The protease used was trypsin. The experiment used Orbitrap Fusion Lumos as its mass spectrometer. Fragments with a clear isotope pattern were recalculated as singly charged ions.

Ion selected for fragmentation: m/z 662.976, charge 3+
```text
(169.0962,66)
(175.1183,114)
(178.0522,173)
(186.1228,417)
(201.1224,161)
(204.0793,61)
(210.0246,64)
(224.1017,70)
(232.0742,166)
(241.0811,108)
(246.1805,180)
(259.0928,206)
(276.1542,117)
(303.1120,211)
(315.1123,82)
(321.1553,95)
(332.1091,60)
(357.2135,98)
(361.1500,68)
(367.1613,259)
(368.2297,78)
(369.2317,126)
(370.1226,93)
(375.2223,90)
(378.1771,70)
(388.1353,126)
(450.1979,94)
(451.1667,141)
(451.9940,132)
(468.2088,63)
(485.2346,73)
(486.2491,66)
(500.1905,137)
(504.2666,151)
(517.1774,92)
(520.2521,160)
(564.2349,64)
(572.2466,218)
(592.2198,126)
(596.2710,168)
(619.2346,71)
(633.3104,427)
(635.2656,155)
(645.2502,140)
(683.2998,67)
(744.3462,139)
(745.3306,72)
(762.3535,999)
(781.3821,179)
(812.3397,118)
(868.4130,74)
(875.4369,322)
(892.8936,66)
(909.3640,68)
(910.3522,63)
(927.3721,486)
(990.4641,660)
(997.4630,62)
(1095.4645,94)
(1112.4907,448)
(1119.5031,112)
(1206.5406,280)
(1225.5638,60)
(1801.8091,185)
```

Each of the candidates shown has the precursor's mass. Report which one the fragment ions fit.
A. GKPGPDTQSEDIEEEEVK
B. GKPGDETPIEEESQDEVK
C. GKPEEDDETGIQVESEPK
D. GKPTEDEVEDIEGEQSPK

Result: A, GKPGPDTQSEDIEEEEVK. Compare the matched b and y ions: 16 for A, 4 for B, 2 for C and 2 for D.

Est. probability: 0.99
Assignments: 246.18 -> y2 | 375.22 -> y3 | 504.27 -> y4 | 633.31 -> y5 | 762.35 -> y6 | 875.44 -> y7 | 990.46 -> y8 | 1119.50 -> y9 | 1206.54 -> y10 | 1801.81 -> y16 | 186.12 -> b2 | 781.38 -> b8 | 868.41 -> b9 | 997.46 -> b10 | 1112.49 -> b11 | 1225.56 -> b12 | 357.21 -> y3-H2O | 486.25 -> y4-H2O | 744.35 -> y6-H2O | 745.33 -> y6-NH3 | 892.89 -> y16-NH3^2+ | 169.10 -> b2-NH3 | 1095.46 -> b11-NH3 | 241.08 -> EE-H2O internal | 259.09 -> EE internal | 332.11 -> SED internal | 367.16 -> PGPD internal | 370.12 -> EEE-H2O internal | 388.14 -> EEE internal | 468.21 -> PGPDT internal | 517.18 -> EEEE internal | 596.27 -> PGPDTQ internal